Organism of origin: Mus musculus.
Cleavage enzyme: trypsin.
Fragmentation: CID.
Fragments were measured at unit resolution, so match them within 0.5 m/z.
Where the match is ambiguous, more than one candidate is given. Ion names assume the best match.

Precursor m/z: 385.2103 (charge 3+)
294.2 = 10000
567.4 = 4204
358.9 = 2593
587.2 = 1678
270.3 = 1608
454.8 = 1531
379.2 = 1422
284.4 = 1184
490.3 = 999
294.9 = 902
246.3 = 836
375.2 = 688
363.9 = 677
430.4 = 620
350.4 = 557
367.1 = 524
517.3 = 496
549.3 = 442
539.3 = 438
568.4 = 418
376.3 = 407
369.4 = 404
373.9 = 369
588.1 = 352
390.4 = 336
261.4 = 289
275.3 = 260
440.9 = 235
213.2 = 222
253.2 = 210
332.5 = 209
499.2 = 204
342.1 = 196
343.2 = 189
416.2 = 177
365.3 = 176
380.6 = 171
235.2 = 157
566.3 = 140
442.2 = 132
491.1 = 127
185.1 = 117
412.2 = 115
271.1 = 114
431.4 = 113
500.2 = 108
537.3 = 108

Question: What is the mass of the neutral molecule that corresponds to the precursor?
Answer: A neutral mass of 1152.609 Da follows from (m/z − 1.00728) × 3.

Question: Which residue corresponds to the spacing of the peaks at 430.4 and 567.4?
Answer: The separation is 137.0, consistent with histidine (H) at residue mass 137.1.

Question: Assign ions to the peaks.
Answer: 246.3: y2, 375.2: y3, 587.2: y5, 294.2: y5++, 430.4: b2, 567.4: b3, 284.4: b3++, 390.4: b5++, 454.8: b6++, 539.3: a3, 490.3: y4 or b7++, 379.2: p-H2O+++, 431.4: b2 M+1, 568.4: b3 M+1, 588.1: y5 M+1

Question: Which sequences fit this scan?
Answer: (+229.16)-ISHPDEAR
Probability: 0.99

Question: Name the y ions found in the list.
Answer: y2, y3 and y5.

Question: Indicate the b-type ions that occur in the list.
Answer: b2, b3, b5 and b6.

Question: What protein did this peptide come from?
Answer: Polyphosphoinositide phosphatase (Fig4, Q91WF7), residues 142 to 149.